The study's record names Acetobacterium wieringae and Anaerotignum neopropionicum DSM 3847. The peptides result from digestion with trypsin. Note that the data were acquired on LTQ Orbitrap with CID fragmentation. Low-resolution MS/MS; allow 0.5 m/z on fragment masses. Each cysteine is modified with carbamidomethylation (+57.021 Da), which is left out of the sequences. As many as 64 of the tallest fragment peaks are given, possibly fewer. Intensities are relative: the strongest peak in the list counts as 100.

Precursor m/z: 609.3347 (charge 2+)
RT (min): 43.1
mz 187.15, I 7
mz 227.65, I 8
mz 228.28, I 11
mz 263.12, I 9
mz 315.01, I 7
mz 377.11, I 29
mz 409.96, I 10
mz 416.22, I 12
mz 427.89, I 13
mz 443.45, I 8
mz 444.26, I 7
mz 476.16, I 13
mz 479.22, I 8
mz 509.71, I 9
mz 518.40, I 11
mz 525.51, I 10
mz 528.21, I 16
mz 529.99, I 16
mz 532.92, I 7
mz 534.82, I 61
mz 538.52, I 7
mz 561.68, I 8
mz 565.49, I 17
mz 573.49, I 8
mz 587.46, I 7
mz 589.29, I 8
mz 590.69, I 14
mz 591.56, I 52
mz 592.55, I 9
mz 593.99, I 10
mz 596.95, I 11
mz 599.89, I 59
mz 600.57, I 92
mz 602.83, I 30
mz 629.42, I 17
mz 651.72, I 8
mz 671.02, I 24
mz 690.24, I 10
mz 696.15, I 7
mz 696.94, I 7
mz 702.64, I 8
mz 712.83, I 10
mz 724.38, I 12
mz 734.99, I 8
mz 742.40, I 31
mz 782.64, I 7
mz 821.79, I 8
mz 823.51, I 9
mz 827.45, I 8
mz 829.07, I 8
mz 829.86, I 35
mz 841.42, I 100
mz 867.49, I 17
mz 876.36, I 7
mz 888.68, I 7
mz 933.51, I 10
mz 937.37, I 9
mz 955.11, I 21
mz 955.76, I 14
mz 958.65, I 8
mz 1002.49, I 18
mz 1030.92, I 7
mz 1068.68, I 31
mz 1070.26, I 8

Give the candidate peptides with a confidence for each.
LQGTQTLVNLM
Certainty: 99%
Not ruled out: none close

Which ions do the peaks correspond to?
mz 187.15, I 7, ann unassigned
mz 227.65, I 8, ann unassigned
mz 228.28, I 11, ann unassigned
mz 263.12, I 9, ann y2
mz 315.01, I 7, ann unassigned
mz 377.11, I 29, ann y3
mz 409.96, I 10, ann unassigned
mz 416.22, I 12, ann unassigned
mz 427.89, I 13, ann unassigned
mz 443.45, I 8, ann unassigned
mz 444.26, I 7, ann unassigned
mz 476.16, I 13, ann y4
mz 479.22, I 8, ann unassigned
mz 509.71, I 9, ann unassigned
mz 518.40, I 11, ann unassigned
mz 525.51, I 10, ann unassigned
mz 528.21, I 16, ann b5
mz 529.99, I 16, ann unassigned
mz 532.92, I 7, ann unassigned
mz 534.82, I 61, ann unassigned
mz 538.52, I 7, ann unassigned
mz 561.68, I 8, ann unassigned
mz 565.49, I 17, ann unassigned
mz 573.49, I 8, ann unassigned
mz 587.46, I 7, ann unassigned
mz 589.29, I 8, ann y5
mz 590.69, I 14, ann unassigned
mz 591.56, I 52, ann unassigned
mz 592.55, I 9, ann unassigned
mz 593.99, I 10, ann unassigned
mz 596.95, I 11, ann unassigned
mz 599.89, I 59, ann unassigned
mz 600.57, I 92, ann parent-H2O++
mz 602.83, I 30, ann unassigned
mz 629.42, I 17, ann b6
mz 651.72, I 8, ann unassigned
mz 671.02, I 24, ann unassigned
mz 690.24, I 10, ann y6
mz 696.15, I 7, ann unassigned
mz 696.94, I 7, ann unassigned
mz 702.64, I 8, ann unassigned
mz 712.83, I 10, ann unassigned
mz 724.38, I 12, ann b7-H2O
mz 734.99, I 8, ann unassigned
mz 742.40, I 31, ann b7
mz 782.64, I 7, ann unassigned
mz 821.79, I 8, ann unassigned
mz 823.51, I 9, ann b8-H2O
mz 827.45, I 8, ann unassigned
mz 829.07, I 8, ann unassigned
mz 829.86, I 35, ann unassigned
mz 841.42, I 100, ann b8
mz 867.49, I 17, ann unassigned
mz 876.36, I 7, ann unassigned
mz 888.68, I 7, ann unassigned
mz 933.51, I 10, ann unassigned
mz 937.37, I 9, ann b9-H2O
mz 955.11, I 21, ann unassigned
mz 955.76, I 14, ann unassigned
mz 958.65, I 8, ann unassigned
mz 1002.49, I 18, ann unassigned
mz 1030.92, I 7, ann unassigned
mz 1068.68, I 31, ann b10
mz 1070.26, I 8, ann unassigned